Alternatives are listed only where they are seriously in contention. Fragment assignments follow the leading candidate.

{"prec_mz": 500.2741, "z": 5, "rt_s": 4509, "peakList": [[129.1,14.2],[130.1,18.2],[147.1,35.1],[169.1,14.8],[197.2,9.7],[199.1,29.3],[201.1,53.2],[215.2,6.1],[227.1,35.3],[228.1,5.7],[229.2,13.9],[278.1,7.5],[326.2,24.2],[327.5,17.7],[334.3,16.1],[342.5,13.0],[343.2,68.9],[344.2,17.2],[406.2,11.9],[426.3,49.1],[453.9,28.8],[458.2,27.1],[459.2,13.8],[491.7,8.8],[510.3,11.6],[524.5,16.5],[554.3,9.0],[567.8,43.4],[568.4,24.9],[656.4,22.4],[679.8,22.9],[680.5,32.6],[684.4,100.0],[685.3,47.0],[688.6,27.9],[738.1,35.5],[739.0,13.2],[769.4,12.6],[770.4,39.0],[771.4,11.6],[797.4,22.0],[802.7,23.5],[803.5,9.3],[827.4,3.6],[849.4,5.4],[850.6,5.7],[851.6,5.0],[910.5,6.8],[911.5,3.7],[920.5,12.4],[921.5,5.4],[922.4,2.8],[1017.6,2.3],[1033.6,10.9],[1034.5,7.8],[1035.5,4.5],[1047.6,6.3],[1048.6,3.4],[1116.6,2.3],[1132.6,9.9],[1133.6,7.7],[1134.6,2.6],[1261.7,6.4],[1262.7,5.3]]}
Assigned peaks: y1 (147.1); y12++ (688.6); y13++ (738.1); y14++ (802.7); y15+++ (567.8); b4++ (278.1); b5 (684.4); b6 (797.4); y1-H2O (129.1); y1-NH3 (130.1); a5 (656.4); a6 (769.4); b2-NH3 or y3-NH3 (326.2); y3 or b2 (343.2); y4 or b3 (458.2); b5 13C (685.3)
Best candidate: WRDPELPEVLAMLRHPVDPVK
Certainty: 99%
Lower-ranked matches: none close
PTMs: none
Formula: C114H181N31O30S
Mass error: +1.2 ppm
Cleavages seen: 7 of 20
Protein's organism: Mus musculus
Measured neutral mass: 2496.334 Da

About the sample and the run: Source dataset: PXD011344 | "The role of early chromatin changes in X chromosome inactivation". This one is from Mus musculus. Conditions of this sample: strain: TX1072 female embryonic stem cell line or derived clone; material: embryonic stem cell nuclear extract; extract: anti-FLAG immunoprecipitation, on-bead digest. The digesting enzyme was trypsin. Precursors were fragmented using HCD; instrument: Orbitrap Fusion. Fragment m/z values are accurate only to about 0.5.